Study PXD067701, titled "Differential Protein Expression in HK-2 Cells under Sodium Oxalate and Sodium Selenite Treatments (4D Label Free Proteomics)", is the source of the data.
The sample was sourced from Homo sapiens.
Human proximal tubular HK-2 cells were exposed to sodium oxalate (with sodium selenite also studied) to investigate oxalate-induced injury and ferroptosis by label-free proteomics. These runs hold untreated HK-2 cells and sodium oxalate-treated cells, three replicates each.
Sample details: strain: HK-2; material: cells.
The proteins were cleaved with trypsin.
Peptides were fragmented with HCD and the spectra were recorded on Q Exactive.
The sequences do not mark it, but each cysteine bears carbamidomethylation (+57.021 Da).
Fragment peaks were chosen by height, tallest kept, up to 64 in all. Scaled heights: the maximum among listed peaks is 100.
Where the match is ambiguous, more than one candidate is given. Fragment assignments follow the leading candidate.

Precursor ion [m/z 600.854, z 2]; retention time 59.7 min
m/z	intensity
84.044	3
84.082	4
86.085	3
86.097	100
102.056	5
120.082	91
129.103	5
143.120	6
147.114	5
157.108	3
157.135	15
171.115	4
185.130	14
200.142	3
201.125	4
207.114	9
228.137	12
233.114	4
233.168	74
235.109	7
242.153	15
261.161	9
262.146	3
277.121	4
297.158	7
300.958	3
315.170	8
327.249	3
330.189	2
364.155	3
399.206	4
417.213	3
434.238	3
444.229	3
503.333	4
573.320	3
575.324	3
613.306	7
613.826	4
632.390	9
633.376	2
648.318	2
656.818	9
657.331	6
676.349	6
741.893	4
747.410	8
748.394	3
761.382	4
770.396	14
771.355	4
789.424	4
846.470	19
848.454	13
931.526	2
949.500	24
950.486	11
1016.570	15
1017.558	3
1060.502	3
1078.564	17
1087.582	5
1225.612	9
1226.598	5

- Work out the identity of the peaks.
  y1 +K 147.114 | y2 +D 262.146 | y6 676.349 | y7 +L 789.424 | y8 +G 846.470 | y10 +GL 1016.570 | y11 +A 1087.582 | b2 +LA 185.130 | b3 +G 242.153 | y1-H2O 129.103 | a2 157.135 | internal-GLG 228.137 | E-H2O immonium 84.044 | K-NH3 immonium 84.082 | L/I immonium 86.097 | E immonium 102.056

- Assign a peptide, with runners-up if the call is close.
    LAGLGLTEAIDK - 99%

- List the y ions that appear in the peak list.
  y1, y2, y6, y7, y8, y10 and y11.